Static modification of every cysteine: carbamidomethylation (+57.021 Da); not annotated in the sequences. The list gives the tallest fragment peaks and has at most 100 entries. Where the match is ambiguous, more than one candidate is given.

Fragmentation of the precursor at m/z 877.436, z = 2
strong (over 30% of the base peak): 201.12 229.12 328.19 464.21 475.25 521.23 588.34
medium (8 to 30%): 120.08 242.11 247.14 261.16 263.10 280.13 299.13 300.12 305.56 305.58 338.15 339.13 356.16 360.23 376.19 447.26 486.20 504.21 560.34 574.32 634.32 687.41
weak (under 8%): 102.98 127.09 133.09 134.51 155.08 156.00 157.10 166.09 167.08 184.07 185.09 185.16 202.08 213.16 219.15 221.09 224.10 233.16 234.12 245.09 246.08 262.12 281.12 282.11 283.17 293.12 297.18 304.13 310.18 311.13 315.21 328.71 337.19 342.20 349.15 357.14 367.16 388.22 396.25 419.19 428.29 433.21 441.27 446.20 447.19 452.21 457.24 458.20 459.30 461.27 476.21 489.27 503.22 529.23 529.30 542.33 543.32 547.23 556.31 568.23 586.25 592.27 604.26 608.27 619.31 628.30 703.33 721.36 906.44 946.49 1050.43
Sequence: DIVFLVDGSSSLGPSNF
Chance of being right: 0.99
Calculated mass: 1752.8570 Da
Cleavages seen: 13 of 16
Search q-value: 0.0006
Taxon: Mus musculus
Precursor neutral mass: 1752.857 Da
Cleavage: one end was not made by the enzyme
Interpreted peaks:
Imm-F 120.08
internal-GP-CO 127.09
internal-GP 155.08
internal-PS-CO 157.10
y(1)+ 166.09
internal-PS-H2O 167.08
internal-SN-H2O 184.07
internal-PS 185.09
internal-IV-CO 185.16
a(2)+ 201.12
internal-SN 202.08
internal-IV 213.16
internal-VF-CO 219.15
internal-GPS-H2O 224.10
b(2)+ 229.12
internal-FL-CO 233.16
internal-GPS 242.11
internal-VF 247.14
internal-FL 261.16
y(2)-H2O+ 262.12
y(2)-NH3+ 263.10
y(2)+ 280.13
internal-PSN-H2O 281.12
internal-PSN 299.13
b(3)-H2O+ 310.18
b(3)+ 328.19
y(3)-H2O+ 349.15
internal-GPSN 356.16
internal-IVF 360.23
y(3)+ 367.16
y(4)-H2O+ 446.20
y(4)-NH3+ 447.19
a(4)+ 447.26
b(4)-H2O+ 457.24
internal-VFLV 459.30
y(4)+ 464.21
b(4)+ 475.25
y(5)-H2O+ 503.22
y(5)-NH3+ 504.21
y(5)+ 521.23
a(5)+ 560.34
b(5)+ 588.34
y(6)+ 634.32
b(6)+ 687.41
y(7)-H2O+ 703.33
y(7)+ 721.36
b(9)+ 946.49
y(11)-NH3+ 1050.43

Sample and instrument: Organism: Mus musculus. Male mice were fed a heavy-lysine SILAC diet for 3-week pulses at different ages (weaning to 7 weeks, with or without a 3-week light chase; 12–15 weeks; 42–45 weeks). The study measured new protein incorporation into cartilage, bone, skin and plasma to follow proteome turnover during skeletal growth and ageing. Proteins were cut into peptides with trypsin. Which fragmentation method? HCD.